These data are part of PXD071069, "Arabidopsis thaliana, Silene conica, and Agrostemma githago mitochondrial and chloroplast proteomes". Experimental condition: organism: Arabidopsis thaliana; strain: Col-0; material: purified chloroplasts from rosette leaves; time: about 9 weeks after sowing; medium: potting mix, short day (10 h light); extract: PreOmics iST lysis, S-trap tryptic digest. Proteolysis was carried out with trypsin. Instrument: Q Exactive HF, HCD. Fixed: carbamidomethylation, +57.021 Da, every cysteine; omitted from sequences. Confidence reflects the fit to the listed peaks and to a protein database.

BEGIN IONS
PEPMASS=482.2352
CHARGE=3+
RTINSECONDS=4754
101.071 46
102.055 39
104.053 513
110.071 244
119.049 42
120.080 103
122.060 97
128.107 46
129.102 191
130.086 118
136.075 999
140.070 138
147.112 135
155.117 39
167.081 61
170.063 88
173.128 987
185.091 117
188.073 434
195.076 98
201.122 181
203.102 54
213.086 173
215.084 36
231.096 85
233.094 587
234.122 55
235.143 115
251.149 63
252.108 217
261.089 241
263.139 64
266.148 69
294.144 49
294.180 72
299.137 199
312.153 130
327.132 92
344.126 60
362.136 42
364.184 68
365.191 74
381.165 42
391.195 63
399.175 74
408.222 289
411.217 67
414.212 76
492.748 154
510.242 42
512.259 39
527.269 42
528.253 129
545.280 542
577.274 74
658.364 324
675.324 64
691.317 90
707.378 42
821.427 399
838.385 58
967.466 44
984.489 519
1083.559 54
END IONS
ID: METVYYIHNFK (99%)
Modifications: none
Molecular formula: C68H97N15O18S
Mass error: -1.3 ppm
Matched intensity: 82%
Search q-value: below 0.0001
Precursor neutral mass: 1443.684 Da
Assigned peaks: 147.112 y1, 294.180 y2, 408.222 y3, 545.280 y4, 658.364 y5, 821.427 y6, 411.217 y6²⁺, 984.489 y7, 492.748 y7²⁺, 1083.559 y8, 261.089 b2, 362.136 b3, 129.102 y1-H2O, 130.086 y1-NH3, 391.195 y3-NH3, 527.269 y4-H2O, 528.253 y4-NH3, 967.466 y7-NH3, 344.126 b3-H2O, 233.094 a2, 173.128 int. TV-CO, 201.122 int. TV, 203.102 int. ET-CO, 213.086 int. ET-H2O, 231.096 int. ET, 235.143 int. VY-CO, 251.149 int. IH, 252.108 int. HN, 263.139 int. VY, 299.137 int. YY-CO, 327.132 int. YY, 364.184 int. TVY, 365.191 int. IHN, 399.175 int. HNF, 414.212 int. YIH, 512.259 int. IHNF, 577.274 int. YYIH, 102.055 E immonium, 104.053 M immonium, 110.071 H immonium, 120.080 F immonium, 136.075 Y immonium